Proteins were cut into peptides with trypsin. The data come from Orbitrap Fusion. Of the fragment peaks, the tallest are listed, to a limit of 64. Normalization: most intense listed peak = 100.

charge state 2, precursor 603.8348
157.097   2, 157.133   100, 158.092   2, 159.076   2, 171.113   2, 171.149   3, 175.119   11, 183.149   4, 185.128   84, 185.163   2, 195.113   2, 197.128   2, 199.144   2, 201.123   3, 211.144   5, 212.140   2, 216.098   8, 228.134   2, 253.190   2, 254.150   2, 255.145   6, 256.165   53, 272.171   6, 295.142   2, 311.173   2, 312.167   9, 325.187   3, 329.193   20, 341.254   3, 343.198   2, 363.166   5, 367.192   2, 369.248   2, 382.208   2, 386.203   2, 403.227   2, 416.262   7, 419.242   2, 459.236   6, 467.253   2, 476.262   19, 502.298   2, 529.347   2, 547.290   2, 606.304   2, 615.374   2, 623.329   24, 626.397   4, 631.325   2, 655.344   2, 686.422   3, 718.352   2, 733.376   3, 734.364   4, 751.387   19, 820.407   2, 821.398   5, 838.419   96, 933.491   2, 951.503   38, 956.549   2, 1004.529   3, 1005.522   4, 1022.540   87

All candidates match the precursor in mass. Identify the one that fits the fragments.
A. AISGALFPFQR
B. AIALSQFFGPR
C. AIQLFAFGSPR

Candidate B: AIALSQFFGPR.

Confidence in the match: confident
Peak labels:
| m/z | ion |
|---|---|
| 157.13 | a2+ |
| 838.42 | y7+ |
| 1022.54 | y9+ |
| 185.13 | b2+ |
| 256.17 | b3+ |
| 951.50 | y8+ |
| 623.33 | y5+ |
| 329.19 | y3+ |
| 751.39 | y6+ |
| 476.26 | y4+ |
| 175.12 | y1+ |
| 312.17 | y5++ |
| 216.10 | int(SQ) |
| 255.15 | y2-NH3+ |
| 459.24 | y4-NH3+ |
| 272.17 | y2+ |
| 821.40 | y7-NH3+ |
| 363.17 | int(SQF) |
| 734.36 | y6-NH3+ |
| 1005.52 | y9-NH3+ |
| 1004.53 | y9-H2O+ |
| 341.25 | a4+ |
| 201.12 | int(LS) |
| 158.09 | y1-NH3+ |
| 369.25 | b4+ |
| 933.49 | y8-H2O+ |
| 820.41 | y7-H2O+ |
| 606.30 | y5-NH3+ |
| 295.14 | int(FF) |
| 467.25 | y8-H2O++ |